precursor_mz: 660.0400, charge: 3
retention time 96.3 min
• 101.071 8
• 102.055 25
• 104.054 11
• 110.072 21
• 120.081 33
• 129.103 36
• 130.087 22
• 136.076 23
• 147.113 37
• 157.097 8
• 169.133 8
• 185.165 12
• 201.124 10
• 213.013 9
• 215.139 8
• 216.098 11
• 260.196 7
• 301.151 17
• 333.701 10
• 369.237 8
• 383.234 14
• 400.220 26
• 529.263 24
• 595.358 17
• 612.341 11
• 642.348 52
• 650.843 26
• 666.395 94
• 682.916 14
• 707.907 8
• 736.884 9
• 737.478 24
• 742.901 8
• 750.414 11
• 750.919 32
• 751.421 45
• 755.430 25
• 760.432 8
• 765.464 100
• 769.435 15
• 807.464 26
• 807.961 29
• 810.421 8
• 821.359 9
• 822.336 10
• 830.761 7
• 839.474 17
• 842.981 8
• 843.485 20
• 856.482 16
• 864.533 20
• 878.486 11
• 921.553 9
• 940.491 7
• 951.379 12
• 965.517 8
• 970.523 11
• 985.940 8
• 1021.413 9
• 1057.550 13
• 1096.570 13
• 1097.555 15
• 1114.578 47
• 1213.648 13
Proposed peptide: DRLPLAVVGSNTIIEVN(-nh3)GK (0.70)
Observed mass: 1977.098 Da
Ions assigned:
• 101.071 8 "?"
• 102.055 25 "immonium E"
• 104.054 11 "?"
• 110.072 21 "?"
• 120.081 33 "?"
• 129.103 36 "y1-H2O"
• 130.087 22 "y1-NH3"
• 136.076 23 "?"
• 147.113 37 "y1"
• 157.097 8 "int VG"
• 169.133 8 "?"
• 185.165 12 "?"
• 201.124 10 "?"
• 213.013 9 "?"
• 215.139 8 "int TI"
• 216.098 11 "int NT"
• 260.196 7 "?"
• 301.151 17 "y3"
• 333.701 10 "b6²⁺"
• 369.237 8 "?"
• 383.234 14 "b7²⁺"
• 400.220 26 "y4"
• 529.263 24 "y5"
• 595.358 17 "b5"
• 612.341 11 "b12²⁺"
• 642.348 52 "y6"
• 650.843 26 "?"
• 666.395 94 "b6"
• 682.916 14 "?"
• 707.907 8 "?"
• 736.884 9 "?"
• 737.478 24 "?"
• 742.901 8 "?"
• 750.414 11 "?"
• 750.919 32 "?"
• 751.421 45 "?"
• 755.430 25 "y7"
• 760.432 8 "?"
• 765.464 100 "b7"
• 769.435 15 "?"
• 807.464 26 "?"
• 807.961 29 "?"
• 810.421 8 "?"
• 821.359 9 "?"
• 822.336 10 "?"
• 830.761 7 "?"
• 839.474 17 "b16²⁺"
• 842.981 8 "?"
• 843.485 20 "?"
• 856.482 16 "y8"
• 864.533 20 "b8"
• 878.486 11 "?"
• 921.553 9 "b9"
• 940.491 7 "?"
• 951.379 12 "?"
• 965.517 8 "?"
• 970.523 11 "y9"
• 985.940 8 "?"
• 1021.413 9 "?"
• 1057.550 13 "y10"
• 1096.570 13 "y11-H2O"
• 1097.555 15 "y11-NH3"
• 1114.578 47 "y11"
• 1213.648 13 "y12"

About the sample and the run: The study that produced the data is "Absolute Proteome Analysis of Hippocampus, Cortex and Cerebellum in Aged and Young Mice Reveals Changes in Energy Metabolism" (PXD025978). Organism: Mus musculus. Digestion: trypsin. The peptide ions were fragmented by HCD; the mass spectrometer was Q Exactive HF.